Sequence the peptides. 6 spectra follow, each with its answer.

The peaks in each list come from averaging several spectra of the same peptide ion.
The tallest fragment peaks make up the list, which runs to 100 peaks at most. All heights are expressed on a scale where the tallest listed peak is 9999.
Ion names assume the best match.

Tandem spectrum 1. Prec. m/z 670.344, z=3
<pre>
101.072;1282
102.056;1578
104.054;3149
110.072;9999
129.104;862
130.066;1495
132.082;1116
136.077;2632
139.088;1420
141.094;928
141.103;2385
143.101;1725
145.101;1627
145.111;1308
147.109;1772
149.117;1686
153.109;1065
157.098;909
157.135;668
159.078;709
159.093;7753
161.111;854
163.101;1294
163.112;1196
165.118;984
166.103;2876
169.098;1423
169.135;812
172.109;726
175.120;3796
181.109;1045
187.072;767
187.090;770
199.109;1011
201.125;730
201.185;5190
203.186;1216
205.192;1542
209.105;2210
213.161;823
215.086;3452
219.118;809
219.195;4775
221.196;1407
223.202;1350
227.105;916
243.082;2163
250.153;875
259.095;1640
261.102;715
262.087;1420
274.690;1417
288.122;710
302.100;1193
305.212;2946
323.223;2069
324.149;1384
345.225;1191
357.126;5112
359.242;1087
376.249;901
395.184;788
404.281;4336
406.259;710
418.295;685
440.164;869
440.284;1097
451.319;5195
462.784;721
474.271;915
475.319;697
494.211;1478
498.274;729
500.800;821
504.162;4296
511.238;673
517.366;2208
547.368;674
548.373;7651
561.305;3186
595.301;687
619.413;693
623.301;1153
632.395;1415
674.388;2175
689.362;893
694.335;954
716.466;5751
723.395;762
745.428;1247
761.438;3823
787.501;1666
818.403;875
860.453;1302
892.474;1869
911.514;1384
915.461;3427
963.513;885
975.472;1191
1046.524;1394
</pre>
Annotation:
m/z 175.120: y1 +R
m/z 345.225: y3 +AV
m/z 474.271: y4 +E
m/z 561.305: y5 +S
m/z 674.388: y6 +L
m/z 745.428: y7 +A
m/z 860.453: y8 +D
m/z 975.472: y9 +D
m/z 1046.524: y10 +A
m/z 404.281: b1 +(+304.21)-V
m/z 517.366: b2 +L
m/z 632.395: b3 +N(+0.98)
m/z 761.438: b4 +E
m/z 892.474: b5 +M
m/z 963.513: b6 +A
m/z 102.056: imm(E)
m/z 104.054: imm(M)
m/z 305.212: intact tag
Best match: (+304.21)-VLN(+0.98)EMAADDALSEAVR
Est. probability: 99%
Runners-up: none
Monoisotopic mass: 2008.0090 Da | Residues the ladder does not order: A14-V15

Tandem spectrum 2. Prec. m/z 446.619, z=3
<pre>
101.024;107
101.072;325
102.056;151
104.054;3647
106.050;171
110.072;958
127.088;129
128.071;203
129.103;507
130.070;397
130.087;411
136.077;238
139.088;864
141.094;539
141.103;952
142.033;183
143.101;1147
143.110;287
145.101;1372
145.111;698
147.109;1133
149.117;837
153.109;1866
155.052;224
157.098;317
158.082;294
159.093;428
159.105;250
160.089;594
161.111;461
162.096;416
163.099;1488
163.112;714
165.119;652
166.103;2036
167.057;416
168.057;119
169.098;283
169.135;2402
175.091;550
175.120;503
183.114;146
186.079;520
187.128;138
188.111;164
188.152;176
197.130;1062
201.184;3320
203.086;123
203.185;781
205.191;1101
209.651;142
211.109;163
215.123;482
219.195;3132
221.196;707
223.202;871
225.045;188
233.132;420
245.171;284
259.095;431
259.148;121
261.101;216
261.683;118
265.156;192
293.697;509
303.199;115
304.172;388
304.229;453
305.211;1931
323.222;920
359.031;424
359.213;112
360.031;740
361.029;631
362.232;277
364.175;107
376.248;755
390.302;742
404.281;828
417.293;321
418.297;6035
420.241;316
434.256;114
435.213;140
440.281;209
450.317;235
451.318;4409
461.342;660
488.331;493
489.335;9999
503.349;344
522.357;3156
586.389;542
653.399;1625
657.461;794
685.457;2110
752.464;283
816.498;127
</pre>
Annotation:
m/z 451.318: y1 +K(+304.21)
m/z 522.357: y2 +A
m/z 261.683: y2++
m/z 653.399: y3 +M
m/z 752.464: y4 +V
m/z 418.297: b1 +(+304.21)-L
m/z 489.335: b2 +A
m/z 586.389: b3 +P
m/z 685.457: b4 +V
m/z 816.498: b5 +M
m/z 390.302: a1
m/z 461.342: a2
m/z 657.461: a4
m/z 104.054: imm(M)
m/z 305.211: intact tag
Best match: (+304.21)-LAPVMAK(+304.21)
Est. probability: 99%
Runners-up: none
Monoisotopic mass: 1336.8362 Da | Residues the ladder does not order: none

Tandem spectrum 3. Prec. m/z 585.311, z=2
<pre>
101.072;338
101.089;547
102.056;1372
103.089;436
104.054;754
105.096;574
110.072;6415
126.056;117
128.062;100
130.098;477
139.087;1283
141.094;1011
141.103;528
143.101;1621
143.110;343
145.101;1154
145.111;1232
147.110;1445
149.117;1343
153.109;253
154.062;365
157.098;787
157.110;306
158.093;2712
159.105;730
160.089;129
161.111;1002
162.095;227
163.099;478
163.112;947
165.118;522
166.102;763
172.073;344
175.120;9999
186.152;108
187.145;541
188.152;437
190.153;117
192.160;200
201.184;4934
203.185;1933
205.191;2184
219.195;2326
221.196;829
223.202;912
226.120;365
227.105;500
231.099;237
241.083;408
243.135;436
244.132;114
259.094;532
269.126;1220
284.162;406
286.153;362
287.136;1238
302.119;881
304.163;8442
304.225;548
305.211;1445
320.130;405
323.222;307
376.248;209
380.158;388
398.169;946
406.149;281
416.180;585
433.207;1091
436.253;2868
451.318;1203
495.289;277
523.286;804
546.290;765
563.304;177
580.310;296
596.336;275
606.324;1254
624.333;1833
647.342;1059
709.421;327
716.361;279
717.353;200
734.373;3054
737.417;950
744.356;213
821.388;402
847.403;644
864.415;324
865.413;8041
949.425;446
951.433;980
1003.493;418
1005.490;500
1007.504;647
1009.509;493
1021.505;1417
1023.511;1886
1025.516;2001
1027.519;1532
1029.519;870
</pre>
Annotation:
m/z 175.120: y1 +R
m/z 304.163: y2 +E
m/z 433.207: y3 +E
m/z 546.290: y4 +I
m/z 647.342: y5 +T
m/z 734.373: y6 +S
m/z 436.253: b1 +(+304.21)-M
m/z 523.286: b2 +S
m/z 624.333: b3 +T
m/z 737.417: b4 +I
m/z 157.110: y1-H2O
m/z 158.093: y1-NH3
m/z 286.153: y2-H2O
m/z 287.136: y2-NH3
m/z 416.180: y3-NH3
m/z 716.361: y6-H2O
m/z 717.353: y6-NH3
m/z 606.324: b3-H2O
m/z 495.289: a2
m/z 596.336: a3
m/z 709.421: a4
m/z 102.056: imm(E)
m/z 104.054: imm(M)
m/z 305.211: intact tag
Best match: (+304.21)-MSTIEER
Est. probability: 99%
Runners-up: none
Monoisotopic mass: 1168.6065 Da | Residues the ladder does not order: none

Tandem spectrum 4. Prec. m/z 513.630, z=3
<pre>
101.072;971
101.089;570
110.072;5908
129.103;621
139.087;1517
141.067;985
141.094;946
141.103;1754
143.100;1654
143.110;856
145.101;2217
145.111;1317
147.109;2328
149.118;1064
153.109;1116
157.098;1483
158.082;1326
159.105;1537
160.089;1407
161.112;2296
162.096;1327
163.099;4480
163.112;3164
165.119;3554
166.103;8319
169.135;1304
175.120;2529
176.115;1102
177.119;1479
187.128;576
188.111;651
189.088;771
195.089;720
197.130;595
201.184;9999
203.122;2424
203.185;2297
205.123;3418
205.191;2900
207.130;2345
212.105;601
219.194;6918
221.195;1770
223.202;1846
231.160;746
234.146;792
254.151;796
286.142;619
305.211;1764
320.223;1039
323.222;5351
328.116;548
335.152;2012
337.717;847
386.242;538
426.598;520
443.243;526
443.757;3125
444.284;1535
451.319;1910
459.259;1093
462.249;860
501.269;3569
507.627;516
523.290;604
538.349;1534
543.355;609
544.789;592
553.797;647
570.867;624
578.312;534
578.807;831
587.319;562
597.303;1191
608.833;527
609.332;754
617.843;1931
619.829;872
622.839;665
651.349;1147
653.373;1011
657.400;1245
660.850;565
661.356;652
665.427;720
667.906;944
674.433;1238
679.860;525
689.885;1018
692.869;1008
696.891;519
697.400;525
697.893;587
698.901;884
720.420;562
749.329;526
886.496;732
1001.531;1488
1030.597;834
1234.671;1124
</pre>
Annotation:
m/z 451.319: y1 +K(+304.21)
m/z 538.349: y2 +S
m/z 653.373: y3 +D
m/z 231.160: b1++ +(+304.21)-R
m/z 674.433: b3 +VN
m/z 337.717: b3++
m/z 386.242: b4++ +P
m/z 886.496: b5 +D
m/z 443.757: b5++
m/z 1001.531: b6 +D
m/z 501.269: b6++
m/z 544.789: b7++ +S
m/z 543.355: b2-NH3
m/z 657.400: b3-NH3
m/z 507.627: p-H2O+++
m/z 305.211: intact tag
Best match: (+304.21)-RVNPDDSK(+304.21)
Est. probability: 90%
Runners-up: none
Monoisotopic mass: 1537.8674 Da | Residues the ladder does not order: V2-N3

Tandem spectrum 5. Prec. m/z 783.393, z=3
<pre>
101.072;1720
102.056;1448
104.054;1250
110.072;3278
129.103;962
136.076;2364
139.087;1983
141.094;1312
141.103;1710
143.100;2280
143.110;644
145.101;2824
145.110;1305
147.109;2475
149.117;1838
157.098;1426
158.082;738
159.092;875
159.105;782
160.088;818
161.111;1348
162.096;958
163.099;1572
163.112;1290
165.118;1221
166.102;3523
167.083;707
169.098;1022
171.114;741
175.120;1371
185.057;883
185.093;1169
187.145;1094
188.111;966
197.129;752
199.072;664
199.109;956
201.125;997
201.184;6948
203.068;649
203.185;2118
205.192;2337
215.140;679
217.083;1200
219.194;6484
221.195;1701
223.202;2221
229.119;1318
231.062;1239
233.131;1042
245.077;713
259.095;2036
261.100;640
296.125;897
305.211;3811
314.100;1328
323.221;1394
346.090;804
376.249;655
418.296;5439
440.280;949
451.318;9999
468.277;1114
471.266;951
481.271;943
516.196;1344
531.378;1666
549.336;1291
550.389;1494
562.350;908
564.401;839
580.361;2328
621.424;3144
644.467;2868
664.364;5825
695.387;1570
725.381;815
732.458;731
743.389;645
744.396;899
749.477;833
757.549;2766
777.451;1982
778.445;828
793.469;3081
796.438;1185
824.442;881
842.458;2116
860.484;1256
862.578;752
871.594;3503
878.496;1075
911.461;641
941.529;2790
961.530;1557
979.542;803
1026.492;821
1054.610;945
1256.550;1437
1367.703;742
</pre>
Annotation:
m/z 451.318: y1 +K(+304.21)
m/z 580.361: y2 +E
m/z 695.387: y3 +D
m/z 796.438: y4 +T
m/z 911.461: y5 +D
m/z 1026.492: y6 +D
m/z 1256.550: y8 +N(+0.98)D
m/z 418.296: b1 +(+304.21)-L
m/z 549.336: b2 +M
m/z 664.364: b3 +D
m/z 777.451: b4 +L
m/z 878.496: b5 +T
m/z 979.542: b6 +T
m/z 562.350: y2-H2O
m/z 860.484: b5-H2O
m/z 961.530: b6-H2O
m/z 346.090: N(+0.98)DD internal
m/z 102.056: imm(E)
m/z 104.054: imm(M)
m/z 305.211: intact tag
m/z 778.445: b4 M+1
Best match: (+304.21)-LMDLTTLN(+0.98)DDDTDEK(+304.21)
Est. probability: 99%
Runners-up: none
Monoisotopic mass: 2347.1562 Da | Residues the ladder does not order: N8-D9

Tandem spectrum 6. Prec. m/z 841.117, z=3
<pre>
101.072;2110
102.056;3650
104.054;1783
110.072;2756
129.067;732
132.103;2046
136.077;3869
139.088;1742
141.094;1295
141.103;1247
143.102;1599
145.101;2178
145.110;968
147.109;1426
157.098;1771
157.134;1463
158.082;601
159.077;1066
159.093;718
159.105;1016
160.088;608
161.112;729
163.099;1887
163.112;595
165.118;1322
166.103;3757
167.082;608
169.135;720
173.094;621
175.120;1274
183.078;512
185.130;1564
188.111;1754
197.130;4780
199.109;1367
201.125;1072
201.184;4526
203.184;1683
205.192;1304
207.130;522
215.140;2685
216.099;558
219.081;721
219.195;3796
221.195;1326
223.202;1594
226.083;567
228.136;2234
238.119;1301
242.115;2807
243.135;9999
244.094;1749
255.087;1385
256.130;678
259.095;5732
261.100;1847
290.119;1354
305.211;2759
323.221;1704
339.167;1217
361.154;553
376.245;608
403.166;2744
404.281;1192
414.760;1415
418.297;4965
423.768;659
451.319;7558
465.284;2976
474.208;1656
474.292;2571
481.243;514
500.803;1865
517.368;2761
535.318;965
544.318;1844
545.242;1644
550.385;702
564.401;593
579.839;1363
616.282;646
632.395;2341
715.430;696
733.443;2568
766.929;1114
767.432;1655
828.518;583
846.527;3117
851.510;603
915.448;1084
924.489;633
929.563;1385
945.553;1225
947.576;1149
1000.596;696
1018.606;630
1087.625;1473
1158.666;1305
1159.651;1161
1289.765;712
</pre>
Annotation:
m/z 132.103: y1 +L
m/z 418.297: b1 +(+304.21)-I
m/z 517.368: b2 +V
m/z 632.395: b3 +D
m/z 733.443: b4 +T
m/z 846.527: b5 +L
m/z 947.576: b6 +T
m/z 1018.606: b7 +A
m/z 1289.765: b10 +SAL
m/z 243.135: y2-H2O
m/z 715.430: b4-H2O
m/z 828.518: b5-H2O
m/z 929.563: b6-H2O
m/z 1000.596: b7-H2O
m/z 1087.625: b8-H2O
m/z 1158.666: b9-H2O
m/z 238.119: PSA-H2O internal
m/z 256.130: PSA internal
m/z 290.119: AM(+15.99)A internal
m/z 361.154: AM(+15.99)AA internal
m/z 403.166: PSAM(+15.99) internal
m/z 474.208: PSAM(+15.99)A internal
m/z 545.242: PSAM(+15.99)AA internal
m/z 102.056: imm(E)
m/z 104.054: imm(M)
m/z 305.211: intact tag
m/z 1159.651: b9-H2O M+1
Best match: (+304.21)-IVDTLTASALNEPSAM(+15.99)AAALEL
Est. probability: 90%
Runners-up: none
Monoisotopic mass: 2520.3300 Da | Residues the ladder does not order: S8-L10, N11-E21

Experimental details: Material from Escherichia coli was analysed. These are HCD spectra.